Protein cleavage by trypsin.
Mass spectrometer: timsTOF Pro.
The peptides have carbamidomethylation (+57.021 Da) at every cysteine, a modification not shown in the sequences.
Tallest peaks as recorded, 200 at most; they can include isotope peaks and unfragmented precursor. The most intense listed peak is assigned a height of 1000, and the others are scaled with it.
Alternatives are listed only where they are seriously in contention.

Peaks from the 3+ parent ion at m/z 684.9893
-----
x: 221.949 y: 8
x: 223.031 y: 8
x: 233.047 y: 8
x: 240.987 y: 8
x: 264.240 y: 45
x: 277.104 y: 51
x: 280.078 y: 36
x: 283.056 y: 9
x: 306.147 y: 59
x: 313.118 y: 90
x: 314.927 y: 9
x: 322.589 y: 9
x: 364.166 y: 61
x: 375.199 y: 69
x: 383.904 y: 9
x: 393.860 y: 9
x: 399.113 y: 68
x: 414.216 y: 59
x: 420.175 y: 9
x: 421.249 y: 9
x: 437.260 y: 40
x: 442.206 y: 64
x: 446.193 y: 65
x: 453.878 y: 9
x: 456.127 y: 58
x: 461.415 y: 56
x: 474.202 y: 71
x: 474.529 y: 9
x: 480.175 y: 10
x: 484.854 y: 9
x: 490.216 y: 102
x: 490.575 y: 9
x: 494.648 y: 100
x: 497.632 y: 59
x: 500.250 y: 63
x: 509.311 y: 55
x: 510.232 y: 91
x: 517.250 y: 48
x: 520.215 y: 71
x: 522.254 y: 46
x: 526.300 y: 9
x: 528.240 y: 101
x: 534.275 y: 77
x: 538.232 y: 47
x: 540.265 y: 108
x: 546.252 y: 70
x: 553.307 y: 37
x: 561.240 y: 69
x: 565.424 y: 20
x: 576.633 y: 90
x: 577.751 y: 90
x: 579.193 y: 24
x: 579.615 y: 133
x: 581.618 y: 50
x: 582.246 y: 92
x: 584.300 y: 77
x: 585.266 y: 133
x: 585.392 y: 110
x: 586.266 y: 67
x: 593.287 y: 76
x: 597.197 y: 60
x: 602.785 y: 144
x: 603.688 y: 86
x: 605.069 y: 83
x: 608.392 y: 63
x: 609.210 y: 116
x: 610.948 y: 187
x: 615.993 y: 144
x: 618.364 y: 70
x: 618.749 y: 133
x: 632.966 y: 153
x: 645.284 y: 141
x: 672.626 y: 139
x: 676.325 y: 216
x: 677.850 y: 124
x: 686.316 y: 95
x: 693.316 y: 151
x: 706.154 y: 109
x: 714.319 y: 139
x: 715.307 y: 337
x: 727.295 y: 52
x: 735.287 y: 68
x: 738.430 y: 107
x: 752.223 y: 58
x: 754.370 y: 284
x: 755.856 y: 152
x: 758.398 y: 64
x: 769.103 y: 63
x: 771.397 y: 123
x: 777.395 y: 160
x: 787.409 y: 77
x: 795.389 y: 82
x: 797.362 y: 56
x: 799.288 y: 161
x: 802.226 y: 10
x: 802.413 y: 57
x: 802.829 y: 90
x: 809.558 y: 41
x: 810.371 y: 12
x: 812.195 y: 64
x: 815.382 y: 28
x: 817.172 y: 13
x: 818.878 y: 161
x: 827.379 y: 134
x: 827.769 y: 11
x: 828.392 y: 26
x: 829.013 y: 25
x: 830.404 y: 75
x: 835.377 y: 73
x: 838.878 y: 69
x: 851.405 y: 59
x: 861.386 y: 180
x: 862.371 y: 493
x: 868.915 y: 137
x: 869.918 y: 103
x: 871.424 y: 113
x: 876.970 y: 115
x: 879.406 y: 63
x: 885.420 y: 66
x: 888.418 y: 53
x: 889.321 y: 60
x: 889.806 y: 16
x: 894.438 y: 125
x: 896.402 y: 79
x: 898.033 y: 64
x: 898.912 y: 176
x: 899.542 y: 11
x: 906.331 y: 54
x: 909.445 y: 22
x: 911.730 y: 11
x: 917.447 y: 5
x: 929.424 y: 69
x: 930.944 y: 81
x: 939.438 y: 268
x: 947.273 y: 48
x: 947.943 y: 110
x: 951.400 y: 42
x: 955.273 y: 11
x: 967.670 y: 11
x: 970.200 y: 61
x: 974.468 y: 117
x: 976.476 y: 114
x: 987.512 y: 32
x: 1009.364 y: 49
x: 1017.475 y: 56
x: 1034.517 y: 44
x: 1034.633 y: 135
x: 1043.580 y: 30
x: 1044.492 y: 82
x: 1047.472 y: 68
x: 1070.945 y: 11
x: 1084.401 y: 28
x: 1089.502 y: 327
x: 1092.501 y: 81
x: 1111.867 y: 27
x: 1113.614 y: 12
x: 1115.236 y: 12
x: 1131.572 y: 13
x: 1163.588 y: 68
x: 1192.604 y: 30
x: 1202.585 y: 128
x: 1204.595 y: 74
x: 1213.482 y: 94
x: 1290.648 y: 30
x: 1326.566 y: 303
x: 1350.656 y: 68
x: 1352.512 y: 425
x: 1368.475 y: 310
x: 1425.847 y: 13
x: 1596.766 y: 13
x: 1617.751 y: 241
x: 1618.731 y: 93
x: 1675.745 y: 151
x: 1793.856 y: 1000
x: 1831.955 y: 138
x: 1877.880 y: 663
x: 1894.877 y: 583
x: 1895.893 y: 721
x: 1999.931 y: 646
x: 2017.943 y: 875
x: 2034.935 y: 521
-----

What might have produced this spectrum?
GTTGTQASFLDLFEGDHEK
Certainty: confident
Lower-ranked matches: n/a

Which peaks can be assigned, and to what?
m/z 306.147: ASF internal
m/z 510.232: y4-H2O
m/z 528.240: y4
m/z 546.252: b6
m/z 585.266: y5
m/z 586.266: y5 13C
m/z 593.287: y10-NH3 2+
m/z 714.319: y6
m/z 754.370: y13 2+
m/z 851.405: b9
m/z 861.386: y7
m/z 868.915: y15 2+
m/z 888.418: y16-H2O 2+
m/z 939.438: y17-NH3 2+
m/z 947.943: y17 2+
m/z 974.468: y8
m/z 1089.502: y9
m/z 1192.604: b12
m/z 1202.585: y10
m/z 1617.751: y14-H2O
m/z 1618.731: y14-NH3
m/z 1793.856: y16
m/z 1877.880: y17-NH3
m/z 1894.877: y17
m/z 1895.893: y17 13C